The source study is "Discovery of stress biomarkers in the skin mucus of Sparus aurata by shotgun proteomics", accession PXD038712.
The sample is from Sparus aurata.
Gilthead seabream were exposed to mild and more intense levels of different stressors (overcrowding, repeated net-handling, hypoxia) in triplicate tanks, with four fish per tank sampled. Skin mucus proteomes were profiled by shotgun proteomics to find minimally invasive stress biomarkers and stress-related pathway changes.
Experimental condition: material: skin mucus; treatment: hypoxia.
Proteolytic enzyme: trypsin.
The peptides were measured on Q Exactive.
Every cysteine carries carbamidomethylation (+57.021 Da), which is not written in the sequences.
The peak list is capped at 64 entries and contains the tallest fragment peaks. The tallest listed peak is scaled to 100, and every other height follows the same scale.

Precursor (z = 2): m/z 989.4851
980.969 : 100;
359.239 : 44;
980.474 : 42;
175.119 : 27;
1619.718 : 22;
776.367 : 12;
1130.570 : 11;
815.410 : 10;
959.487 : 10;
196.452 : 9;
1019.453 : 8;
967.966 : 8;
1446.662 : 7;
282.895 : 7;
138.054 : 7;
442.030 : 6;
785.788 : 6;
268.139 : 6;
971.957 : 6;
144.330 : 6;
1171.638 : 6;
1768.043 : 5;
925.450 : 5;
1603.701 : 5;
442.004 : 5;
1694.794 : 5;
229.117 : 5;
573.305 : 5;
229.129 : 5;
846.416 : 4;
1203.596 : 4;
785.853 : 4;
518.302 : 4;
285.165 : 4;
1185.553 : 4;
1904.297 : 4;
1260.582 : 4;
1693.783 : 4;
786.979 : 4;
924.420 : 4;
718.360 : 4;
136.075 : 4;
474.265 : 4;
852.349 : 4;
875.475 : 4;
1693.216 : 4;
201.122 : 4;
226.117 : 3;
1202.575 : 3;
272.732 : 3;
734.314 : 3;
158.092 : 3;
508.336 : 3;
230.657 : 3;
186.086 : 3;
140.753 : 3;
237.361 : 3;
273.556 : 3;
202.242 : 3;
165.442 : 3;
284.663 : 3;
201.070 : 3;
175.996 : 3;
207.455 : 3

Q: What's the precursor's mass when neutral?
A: Using (m/z − 1.00728) × 2, the mass is 1976.956 Da.

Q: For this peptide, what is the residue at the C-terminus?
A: That is arginine (R).

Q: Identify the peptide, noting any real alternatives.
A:
1. QRFTGQQINEAACDLAR (99%)

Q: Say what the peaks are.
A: 158.092 y1-17; 175.119 y1; 186.086 internal GQ; 201.122 internal DL-28; 229.117 internal DL; 229.129 y2-17; 268.139 b2-17; 285.165 b2; 359.239 y3; 474.265 y4; 718.360 b6; 776.367 y7; 846.416 b7; 925.450 y16(2+); 980.474 prec-18(2+); 980.969 prec-17(2+); 1019.453 y9; 1185.553 b10-17; 1202.575 b10; 1260.582 y11; 1619.718 b14; 1693.783 y15; 1694.794 y15 isotope

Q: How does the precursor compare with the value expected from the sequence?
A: The expected m/z is 989.4816, making the error +3.5 ppm.

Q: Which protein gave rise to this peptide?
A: Betaine-homocysteine methyltransferase (LOC115592654, A0A671VFF0), residues 127 to 143; it is shared, with other genes numbering 1.

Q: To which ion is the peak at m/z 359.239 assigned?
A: It is y3 at m/z 359.239: the last 3 residues (LAR), charge 1+.